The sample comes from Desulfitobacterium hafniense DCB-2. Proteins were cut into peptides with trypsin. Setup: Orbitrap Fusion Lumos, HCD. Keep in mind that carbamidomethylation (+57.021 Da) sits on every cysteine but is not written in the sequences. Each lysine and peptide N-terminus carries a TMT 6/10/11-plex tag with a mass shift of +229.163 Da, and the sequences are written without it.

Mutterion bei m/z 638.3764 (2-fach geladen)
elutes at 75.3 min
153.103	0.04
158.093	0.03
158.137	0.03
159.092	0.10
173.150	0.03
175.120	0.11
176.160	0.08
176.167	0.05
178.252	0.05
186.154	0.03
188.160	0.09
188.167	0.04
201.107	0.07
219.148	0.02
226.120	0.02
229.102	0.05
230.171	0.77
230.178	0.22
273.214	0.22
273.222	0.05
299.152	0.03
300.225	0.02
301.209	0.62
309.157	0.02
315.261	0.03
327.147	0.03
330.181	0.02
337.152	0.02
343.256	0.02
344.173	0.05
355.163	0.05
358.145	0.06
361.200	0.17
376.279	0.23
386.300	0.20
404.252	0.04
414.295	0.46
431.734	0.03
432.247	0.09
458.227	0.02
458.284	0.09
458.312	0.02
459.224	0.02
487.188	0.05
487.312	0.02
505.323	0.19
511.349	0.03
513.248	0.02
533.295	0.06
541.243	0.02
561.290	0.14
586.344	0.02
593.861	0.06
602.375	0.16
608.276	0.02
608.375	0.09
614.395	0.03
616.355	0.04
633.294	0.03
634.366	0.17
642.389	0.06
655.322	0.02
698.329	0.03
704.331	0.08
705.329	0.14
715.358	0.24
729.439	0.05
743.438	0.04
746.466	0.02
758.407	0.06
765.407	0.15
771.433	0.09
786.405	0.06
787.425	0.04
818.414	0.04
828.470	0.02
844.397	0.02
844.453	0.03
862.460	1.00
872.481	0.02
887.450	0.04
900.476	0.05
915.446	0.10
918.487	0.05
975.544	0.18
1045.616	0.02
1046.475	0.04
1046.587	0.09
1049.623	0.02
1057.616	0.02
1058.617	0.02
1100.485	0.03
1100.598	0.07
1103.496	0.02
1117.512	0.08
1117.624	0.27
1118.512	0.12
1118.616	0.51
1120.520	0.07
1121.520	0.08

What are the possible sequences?
ALPMEEK
Probability: 99%

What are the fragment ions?
230.171 = whole tag; 273.214 = a1; 301.209 = b1; 358.145 = PME internal; 376.279 = y1; 386.300 = a2; 414.295 = b2; 431.734 = y5(2+); 487.188 = PMEE internal; 487.312 = y2-H2O; 505.323 = y2; 511.349 = b3; 614.395 = a4; 616.355 = y3-H2O; 634.366 = y3; 642.389 = b4; 743.438 = a5; 765.407 = y4; 771.433 = b5; 844.453 = y5-H2O; 862.460 = y5; 872.481 = a6; 900.476 = b6; 975.544 = y6